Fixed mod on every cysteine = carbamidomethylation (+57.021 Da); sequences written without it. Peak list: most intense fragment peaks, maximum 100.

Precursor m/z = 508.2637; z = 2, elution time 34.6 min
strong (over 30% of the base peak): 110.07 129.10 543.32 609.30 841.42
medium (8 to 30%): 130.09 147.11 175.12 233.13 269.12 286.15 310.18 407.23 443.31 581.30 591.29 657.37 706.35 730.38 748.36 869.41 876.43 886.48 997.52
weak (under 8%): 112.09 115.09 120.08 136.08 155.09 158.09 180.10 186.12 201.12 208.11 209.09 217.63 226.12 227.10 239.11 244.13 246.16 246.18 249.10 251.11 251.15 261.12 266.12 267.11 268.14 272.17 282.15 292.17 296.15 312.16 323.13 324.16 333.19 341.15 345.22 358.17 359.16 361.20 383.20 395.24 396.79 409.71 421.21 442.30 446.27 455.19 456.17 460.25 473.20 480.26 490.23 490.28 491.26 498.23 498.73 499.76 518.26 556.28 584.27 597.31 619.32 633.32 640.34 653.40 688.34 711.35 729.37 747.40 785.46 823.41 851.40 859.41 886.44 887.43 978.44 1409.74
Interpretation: ERPPEPYK
Probability correct: 99%
PTMs: none
Elemental formula: C46H70N12O14
Monoisotopic mass: 1014.5134 Da
Precursor error: -0.6 ppm
Share of listed intensity explained: 58%
Backbone bonds with an ion: 7 of 7
Measured neutral mass: 1014.513 Da
Residues whose order the peaks leave open: none
Peak annotations:
112.09: imm(R-NH3)
129.10: y1-H2O
130.09: y1-NH3
136.08: imm(Y)
147.11: y1
209.09: int. PE-H2O
227.10: int. PE
233.13: int. PY-CO
261.12: int. PY
268.14: b2-H2O
269.12: b2-NH3
286.15: b2
292.17: y2-H2O
296.15: b5-H2O(2+)
310.18: y2
324.16: int. PPE
383.20: b3
407.23: y3
421.21: int. PPEP
480.26: b4
518.26: y4-H2O
581.30: a5
584.27: int. PPEPY
591.29: b5-H2O
609.30: b5
633.32: y5
688.34: b6-H2O
706.35: b6
730.38: y6
841.42: a7
851.40: b7-H2O
869.41: b7
886.48: y7
Apparently also in the isolation window: HQEEIMAR/2 at m/z 507.25, with y1 175.12, y2 246.16, b2 266.12, y4 490.28, y5 619.32, y6 748.36, y7 876.43

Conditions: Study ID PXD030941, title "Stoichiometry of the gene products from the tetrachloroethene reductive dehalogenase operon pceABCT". Proteins were cut into peptides with trypsin. Acquisition was done on Orbitrap Exploris 480.